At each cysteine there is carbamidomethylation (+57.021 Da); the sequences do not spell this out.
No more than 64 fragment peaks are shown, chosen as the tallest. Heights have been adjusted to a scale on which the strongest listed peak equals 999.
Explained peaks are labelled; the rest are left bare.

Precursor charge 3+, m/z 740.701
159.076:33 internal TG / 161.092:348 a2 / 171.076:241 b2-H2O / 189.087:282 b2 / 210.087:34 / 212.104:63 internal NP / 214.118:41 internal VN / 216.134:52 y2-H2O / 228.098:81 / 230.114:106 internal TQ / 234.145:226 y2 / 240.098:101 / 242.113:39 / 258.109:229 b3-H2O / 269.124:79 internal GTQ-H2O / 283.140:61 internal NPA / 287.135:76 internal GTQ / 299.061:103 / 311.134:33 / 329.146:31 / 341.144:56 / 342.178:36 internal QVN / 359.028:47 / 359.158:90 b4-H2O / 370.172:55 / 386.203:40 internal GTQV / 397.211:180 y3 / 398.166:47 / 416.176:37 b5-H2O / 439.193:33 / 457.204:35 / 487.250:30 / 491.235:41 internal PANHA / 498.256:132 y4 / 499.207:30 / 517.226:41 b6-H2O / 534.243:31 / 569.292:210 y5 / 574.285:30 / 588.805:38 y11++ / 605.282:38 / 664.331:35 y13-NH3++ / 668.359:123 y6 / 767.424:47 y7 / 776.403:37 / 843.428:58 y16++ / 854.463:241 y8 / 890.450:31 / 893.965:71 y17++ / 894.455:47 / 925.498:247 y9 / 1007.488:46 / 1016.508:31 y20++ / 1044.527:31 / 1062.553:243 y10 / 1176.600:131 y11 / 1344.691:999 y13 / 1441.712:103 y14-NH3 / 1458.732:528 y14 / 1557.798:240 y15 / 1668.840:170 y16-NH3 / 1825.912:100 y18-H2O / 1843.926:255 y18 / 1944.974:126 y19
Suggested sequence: TSSTGTQVNPANHASVVATYSK (prob. 0.99)
Mods: none
Observed mass: 2219.081 Da
Residues whose order the peaks leave open: T1-S2, P10-A11, S21-K22

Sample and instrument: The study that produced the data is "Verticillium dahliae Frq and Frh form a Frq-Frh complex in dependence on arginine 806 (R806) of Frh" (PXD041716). The material is from Verticillium dahliae JR2. Protease used: trypsin. Data were collected on Q Exactive HF. Note that fragments of known charge are reported as if singly charged.